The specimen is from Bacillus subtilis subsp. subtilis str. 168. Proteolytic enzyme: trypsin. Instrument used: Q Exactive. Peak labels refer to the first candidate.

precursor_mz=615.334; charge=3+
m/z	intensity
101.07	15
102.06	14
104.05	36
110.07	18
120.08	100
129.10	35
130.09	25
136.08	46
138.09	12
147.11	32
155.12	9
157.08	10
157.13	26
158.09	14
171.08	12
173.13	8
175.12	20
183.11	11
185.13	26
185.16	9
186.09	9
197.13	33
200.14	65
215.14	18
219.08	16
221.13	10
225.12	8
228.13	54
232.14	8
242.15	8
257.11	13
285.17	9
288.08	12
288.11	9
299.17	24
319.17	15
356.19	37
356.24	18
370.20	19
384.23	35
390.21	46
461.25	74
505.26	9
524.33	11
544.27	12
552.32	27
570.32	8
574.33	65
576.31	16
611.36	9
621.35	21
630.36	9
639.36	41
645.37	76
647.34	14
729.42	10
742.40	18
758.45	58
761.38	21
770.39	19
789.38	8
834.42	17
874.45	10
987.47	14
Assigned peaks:
mz,ion
175.12,y1
232.14,y2
319.17,y3
390.21,y4
461.25,y5
574.33,y6
645.37,y7
758.45,y8
228.13,b2
356.19,b3
570.32,b5
987.47,b9
158.09,y1-NH3
200.14,a2
157.13,internal IA-CO
185.13,internal IA
197.13,internal LT-H2O
215.14,internal LT
242.15,internal IQ
101.07,imm. Q
Best candidate: NIQLTSNDTVIAIAASGR (confidence 99%)
Mods: none | Molecular formula: C77H134N24O28 | Calculated mass: 1842.9799 Da | Bond coverage: 12 of 17 | Protein: N-acetylmuramic acid 6-phosphate etherase (murQ, Q45582) | Protein's organism: Bacillus subtilis | Order not shown by the fragments: N1-I2, L4-T5, S6-T9